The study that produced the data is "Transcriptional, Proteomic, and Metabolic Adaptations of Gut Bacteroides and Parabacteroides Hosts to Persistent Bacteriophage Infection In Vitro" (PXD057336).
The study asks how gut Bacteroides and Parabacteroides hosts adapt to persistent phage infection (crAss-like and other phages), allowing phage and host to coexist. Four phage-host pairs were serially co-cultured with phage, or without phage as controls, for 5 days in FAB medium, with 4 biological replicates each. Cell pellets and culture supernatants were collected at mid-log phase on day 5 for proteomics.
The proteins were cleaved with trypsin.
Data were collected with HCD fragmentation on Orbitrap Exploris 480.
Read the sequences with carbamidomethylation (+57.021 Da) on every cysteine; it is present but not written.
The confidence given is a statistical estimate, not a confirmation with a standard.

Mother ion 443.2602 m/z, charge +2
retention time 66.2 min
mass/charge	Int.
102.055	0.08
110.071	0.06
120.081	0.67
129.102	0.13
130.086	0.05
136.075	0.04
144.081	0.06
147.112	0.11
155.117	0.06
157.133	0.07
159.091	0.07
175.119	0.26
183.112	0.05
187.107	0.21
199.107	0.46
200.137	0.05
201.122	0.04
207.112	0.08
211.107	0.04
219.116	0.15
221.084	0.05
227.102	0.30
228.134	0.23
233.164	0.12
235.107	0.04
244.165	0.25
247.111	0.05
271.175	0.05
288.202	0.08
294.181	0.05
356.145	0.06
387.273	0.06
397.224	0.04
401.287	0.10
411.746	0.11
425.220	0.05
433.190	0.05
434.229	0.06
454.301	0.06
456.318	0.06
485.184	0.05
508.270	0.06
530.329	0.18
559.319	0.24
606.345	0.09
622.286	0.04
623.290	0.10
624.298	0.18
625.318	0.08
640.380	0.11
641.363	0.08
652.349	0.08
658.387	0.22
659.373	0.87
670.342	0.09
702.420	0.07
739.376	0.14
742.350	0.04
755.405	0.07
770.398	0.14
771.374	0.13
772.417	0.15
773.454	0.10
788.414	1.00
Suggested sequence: LNVGDVLR
Conf.: near certain
Theoretical neutral mass: 884.5080 Da
Precursor mass error: -2.4 ppm
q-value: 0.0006
Residues the ladder does not order: L1-N2, G4-D5
Labelled peaks: 175.119: y1 | 559.319: y5 | 228.134: b2 | 658.387: y6 | 640.380: y6-H2O | 641.363: y6-NH3 | 288.202: y2 | 755.405: y7-NH3 | 387.273: y3 | 271.175: y2-NH3 | 200.137: a2 | 211.107: b2-NH3